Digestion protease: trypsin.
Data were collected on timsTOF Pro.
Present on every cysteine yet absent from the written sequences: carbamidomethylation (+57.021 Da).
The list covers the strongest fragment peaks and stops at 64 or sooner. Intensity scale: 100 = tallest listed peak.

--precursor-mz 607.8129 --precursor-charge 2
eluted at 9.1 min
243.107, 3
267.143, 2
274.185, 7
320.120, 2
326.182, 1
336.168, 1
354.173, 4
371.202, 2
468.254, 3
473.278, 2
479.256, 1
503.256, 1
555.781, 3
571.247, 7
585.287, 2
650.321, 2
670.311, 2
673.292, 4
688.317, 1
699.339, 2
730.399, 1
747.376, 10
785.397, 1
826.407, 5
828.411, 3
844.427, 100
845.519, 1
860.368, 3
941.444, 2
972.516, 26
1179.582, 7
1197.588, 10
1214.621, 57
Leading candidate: NQKPPFNDVR
Match confidence: near certain
Modifications: none
Elemental formula: C53H83N17O16
Precursor mass error: -7.5 ppm
Intensity explained: 83%
Bonds covered: 7 of 9
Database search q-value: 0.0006
Precursor neutral mass: 1213.611 Da
Specificity: one end was not made by the enzyme
Residues the ladder does not order: N1-Q2, V9-R10
What each peak is:
- y2, 274.185
- y4, 503.256
- y5, 650.321
- y6, 747.376
- y7, 844.427
- y8, 972.516
- b2, 243.107
- b3, 371.202
- b4, 468.254
- b7, 826.407
- b8, 941.444
- b3-NH3, 354.173
- precursor, 1214.621
- PPFND internal, 571.247
- PPFNDV internal, 670.311